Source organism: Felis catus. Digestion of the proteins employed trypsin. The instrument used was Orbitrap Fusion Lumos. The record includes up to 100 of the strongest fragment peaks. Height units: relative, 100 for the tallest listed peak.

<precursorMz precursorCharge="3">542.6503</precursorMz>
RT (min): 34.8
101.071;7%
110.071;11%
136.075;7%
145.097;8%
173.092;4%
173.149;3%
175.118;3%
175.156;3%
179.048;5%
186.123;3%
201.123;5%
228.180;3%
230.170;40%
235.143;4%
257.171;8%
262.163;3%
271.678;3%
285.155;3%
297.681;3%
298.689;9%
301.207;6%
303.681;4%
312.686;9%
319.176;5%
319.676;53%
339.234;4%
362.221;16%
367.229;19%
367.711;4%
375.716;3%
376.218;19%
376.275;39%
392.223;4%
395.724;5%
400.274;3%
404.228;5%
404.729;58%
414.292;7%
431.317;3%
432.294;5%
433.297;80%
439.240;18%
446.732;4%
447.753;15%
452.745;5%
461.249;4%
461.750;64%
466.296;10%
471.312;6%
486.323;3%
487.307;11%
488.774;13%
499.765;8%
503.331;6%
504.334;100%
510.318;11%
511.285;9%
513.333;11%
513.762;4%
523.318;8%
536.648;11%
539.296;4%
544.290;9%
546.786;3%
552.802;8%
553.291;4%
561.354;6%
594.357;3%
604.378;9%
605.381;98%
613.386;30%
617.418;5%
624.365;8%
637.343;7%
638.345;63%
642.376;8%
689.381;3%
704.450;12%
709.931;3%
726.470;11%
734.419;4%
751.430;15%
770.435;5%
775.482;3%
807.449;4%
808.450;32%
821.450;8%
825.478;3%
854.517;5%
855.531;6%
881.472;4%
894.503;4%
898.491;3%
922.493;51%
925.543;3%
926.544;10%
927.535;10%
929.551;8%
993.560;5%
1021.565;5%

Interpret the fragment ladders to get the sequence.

Precursor (3+) at m/z 542.6503: neutral mass 1624.929 Da.

From a start of water plus a proton (19.018), the y ions read from the C-terminal end:
y1 376.275: +357.257 = K(+229.16)
y2 433.297: +57.022 = G
y3 504.334: +71.037 = A
y4 605.381: +101.047 = T
y5 704.450: +99.069 = V
What is left from the last y ion to MH+: 921.49 = a gap of unknown composition

The b ions, taken from the N-terminus, build up from a proton (1.007):
b1 367.229: +366.222 = H with the terminal +229.16
b2 466.296: +99.067 = V
b3 523.318: +57.022 = G
b4 638.345: +115.027 = D
b5 751.430: +113.085 = L/I
b6 808.450: +57.020 = G
b7 922.493: +114.043 = N
b8 1021.565: +99.072 = V

The match is [+229.1629]-HVGDLGNVTAGK[+229.1629] (calculated mass 1624.930 Da). The ladders do not distinguish L from I.

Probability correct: 99%
Peak annotations: 504.334 = y3, 605.381 = y4, 433.297 = y2, 461.750 = b7++, 638.345 = b4, 404.729 = b6++, 319.676 = b4++, 922.493 = b7, 230.170 = whole tag, 376.275 = y1, 808.450 = b6, 367.229 = b1, 376.218 = b5++, 751.430 = b5, 704.450 = y5, 487.307 = y3-NH3, 110.071 = H immonium, 536.648 = precursor-H2O+++, 466.296 = b2, 511.285 = b8++, 552.802 = b9-H2O++, 145.097 = internal TA-CO, 523.318 = b3, 993.560 = a8, 1021.565 = b8, 395.724 = b6-H2O++, 201.123 = internal VT, 452.745 = b7-H2O++, 173.092 = internal TA, 553.291 = b9-NH3++, 339.234 = a1, 894.503 = a7, 486.323 = y3-H2O, 262.163 = b3++, 285.155 = internal LGN
Apparently also in the isolation window: [+229.1629]-ALQALQQEHK[+229.1629] (3+), giving 414.292 = b2, 513.333 = y2, 613.386 = b4, 642.376 = y3, 726.470 = b5, 770.435 = y4, 898.491 = y5